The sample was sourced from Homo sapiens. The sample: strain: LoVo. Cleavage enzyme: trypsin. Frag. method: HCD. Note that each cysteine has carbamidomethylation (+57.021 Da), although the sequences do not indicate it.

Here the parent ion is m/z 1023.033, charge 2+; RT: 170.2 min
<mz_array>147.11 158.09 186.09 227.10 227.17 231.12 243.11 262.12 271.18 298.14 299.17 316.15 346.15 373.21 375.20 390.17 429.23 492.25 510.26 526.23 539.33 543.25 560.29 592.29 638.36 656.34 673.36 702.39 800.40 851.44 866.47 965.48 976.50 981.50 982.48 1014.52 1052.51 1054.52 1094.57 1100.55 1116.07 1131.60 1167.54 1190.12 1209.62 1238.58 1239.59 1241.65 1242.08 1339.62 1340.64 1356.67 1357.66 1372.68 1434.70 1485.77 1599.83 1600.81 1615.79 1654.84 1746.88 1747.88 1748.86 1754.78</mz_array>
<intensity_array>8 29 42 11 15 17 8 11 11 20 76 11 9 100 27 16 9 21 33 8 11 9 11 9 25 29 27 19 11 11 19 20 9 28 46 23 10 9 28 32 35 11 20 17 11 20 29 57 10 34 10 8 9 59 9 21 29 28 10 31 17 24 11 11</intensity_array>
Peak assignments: 147.11 is y1, 373.21 is y3, 510.26 is y4, 638.36 is y5, 866.47 is y7, 981.50 is y8, 1094.57 is y9, 1241.65 is y10, 1372.68 is y11, 1485.77 is y12, 1599.83 is y13, 800.40 is y13^2, 1746.88 is y14, 186.09 is b2, 299.17 is b3, 560.29 is b5, 673.36 is b6, 492.25 is y4-H2O, 543.25 is b5-NH3, 656.34 is b6-NH3, 1654.84 is b14-H2O, 158.09 is a2, 271.18 is a3, 1014.52 is precursor-NH3^2, 227.10 is PE internal, 262.12 is FN internal, 375.20 is LFN internal, 1747.88 is y14+i
What it could be:
1) NALFNLMFLDLDKHPEK (confidence 0.99)
Modified residues: none
Molecular formula: C94H145N23O26S
Monoisotopic mass: 2044.0452 Da
Share of listed intensity explained: 59%
Cleavages seen: 13 of 16